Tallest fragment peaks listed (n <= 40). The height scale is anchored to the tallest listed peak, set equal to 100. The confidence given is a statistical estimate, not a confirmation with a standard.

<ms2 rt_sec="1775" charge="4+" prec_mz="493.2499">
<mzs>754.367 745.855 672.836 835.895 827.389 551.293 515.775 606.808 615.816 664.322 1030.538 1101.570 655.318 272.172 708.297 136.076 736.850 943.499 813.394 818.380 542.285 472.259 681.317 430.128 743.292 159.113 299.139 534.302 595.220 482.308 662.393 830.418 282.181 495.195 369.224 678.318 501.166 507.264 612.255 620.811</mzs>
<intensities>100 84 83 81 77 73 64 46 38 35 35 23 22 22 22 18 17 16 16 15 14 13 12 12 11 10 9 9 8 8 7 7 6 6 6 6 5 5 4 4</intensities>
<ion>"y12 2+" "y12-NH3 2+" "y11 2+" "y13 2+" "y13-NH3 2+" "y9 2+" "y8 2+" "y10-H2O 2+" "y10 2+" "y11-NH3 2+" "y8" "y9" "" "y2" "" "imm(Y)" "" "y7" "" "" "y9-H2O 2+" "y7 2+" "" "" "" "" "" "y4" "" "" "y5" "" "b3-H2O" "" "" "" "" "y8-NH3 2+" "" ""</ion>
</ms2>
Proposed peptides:
1) ISVYYNEASSH[+57.0215]KYVPR [65%]
2) ISVYYNEASSHK[+57.0215]YVPR [10%]
Measured neutral mass: 1968.970 Da

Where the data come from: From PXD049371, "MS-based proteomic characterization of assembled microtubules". Derived from Bos taurus. Microtubules pelleted, depolymerized, seeds removed; supernatant or tubulin stacked in NuPAGE gel, in-gel trypsin digestion; nanoLC C18 60 min gradient, Q Exactive HF MS/MS. Conditions of this sample: material: purified brain tubulin; treatment: none (purified tubulin). Proteins were digested with trypsin. Which instrument? Q Exactive HF.